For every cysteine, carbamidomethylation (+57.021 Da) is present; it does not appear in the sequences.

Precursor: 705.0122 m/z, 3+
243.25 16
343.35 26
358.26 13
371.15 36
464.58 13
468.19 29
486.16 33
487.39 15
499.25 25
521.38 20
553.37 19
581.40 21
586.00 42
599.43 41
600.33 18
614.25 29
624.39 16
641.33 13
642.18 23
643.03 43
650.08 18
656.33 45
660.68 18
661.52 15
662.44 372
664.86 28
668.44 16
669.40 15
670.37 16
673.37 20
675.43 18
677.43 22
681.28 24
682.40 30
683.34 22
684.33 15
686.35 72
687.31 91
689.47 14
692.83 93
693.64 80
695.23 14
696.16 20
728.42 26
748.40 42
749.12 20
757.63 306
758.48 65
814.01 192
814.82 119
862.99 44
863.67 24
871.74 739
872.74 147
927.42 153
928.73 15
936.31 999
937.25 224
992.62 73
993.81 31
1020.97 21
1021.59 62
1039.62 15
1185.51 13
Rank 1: AGIEDIETLEN[Deamidated]LSLDQHSK
Match confidence: 65%
Other possibilities: AGIEDIETLENLSLDQHSK selected as M+1 - 10%; something unlisted - 25%
The 1 Da shift has two readings: isotope or deamidation.
Labelled peaks, assuming the first:
* 499.25 = y4
* 614.25 = y5
* 927.42 = y8
* 643.03 = y11^2
* 757.63 = y13^2
* 814.01 = y14^2
* 936.31 = y16^2
* 662.44 = y17^3
* 1021.59 = y18^2
* 486.16 = b5
* 728.42 = b7
* 468.19 = b5-H2O
* 871.74 = y15^2 or b16^2

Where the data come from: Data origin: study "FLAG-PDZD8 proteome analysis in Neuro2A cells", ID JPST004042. Sample: Mus musculus. Recorded for this sample: strain: Neuro2A; material: cells; extract: anti-FLAG immunoprecipitate, SDS-PAGE separated. The digestion used trypsin. Run on LTQ Orbitrap. Fragments were measured at unit resolution, so match them within 0.5 m/z.